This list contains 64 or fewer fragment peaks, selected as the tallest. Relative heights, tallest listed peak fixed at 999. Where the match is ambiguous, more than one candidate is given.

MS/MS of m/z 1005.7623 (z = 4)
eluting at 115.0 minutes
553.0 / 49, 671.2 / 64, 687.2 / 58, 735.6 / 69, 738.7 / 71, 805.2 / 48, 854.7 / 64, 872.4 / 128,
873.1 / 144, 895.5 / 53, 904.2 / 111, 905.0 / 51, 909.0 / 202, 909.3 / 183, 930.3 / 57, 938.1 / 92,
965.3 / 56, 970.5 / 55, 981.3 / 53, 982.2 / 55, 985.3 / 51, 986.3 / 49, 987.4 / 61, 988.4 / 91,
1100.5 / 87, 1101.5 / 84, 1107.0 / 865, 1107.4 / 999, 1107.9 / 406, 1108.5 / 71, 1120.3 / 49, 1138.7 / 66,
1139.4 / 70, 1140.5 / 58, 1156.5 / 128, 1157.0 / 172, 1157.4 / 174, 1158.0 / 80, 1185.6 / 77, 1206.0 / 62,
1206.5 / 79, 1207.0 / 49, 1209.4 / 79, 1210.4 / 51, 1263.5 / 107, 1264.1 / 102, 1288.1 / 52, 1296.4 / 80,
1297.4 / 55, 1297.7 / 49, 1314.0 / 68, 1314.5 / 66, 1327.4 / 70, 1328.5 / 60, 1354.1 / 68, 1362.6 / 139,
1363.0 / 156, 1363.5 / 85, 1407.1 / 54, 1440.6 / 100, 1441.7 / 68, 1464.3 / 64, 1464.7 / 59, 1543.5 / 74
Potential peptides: {"LKDC[Carbamidomethyl]GIYMLDSPTDVVPSVLAYLGLNPNSTDPADLKK": "90%"}
Matched intensity: 26%; Observed mass: 4019.020 Da
Peaks accounted for: 909.0 -> y17^2 or y26^3 | 938.1 -> y27^3 | 1107.4 -> y21^2 | 1157.0 -> y22^2 | 1185.6 -> y11 | 1263.5 -> y24^2 | 1314.5 -> y25^2 | 1363.0 -> y26^2

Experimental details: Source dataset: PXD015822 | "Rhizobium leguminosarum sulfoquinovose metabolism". The sample is from Rhizobium cf. leguminosarum. Sample details: material: whole cell lysate; treatment: sulfoquinovose. Enzyme used for proteolysis: trypsin. Recorded with CID fragmentation (instrument: LTQ Orbitrap Elite). The fragment scans are low resolution (about ±0.5 m/z).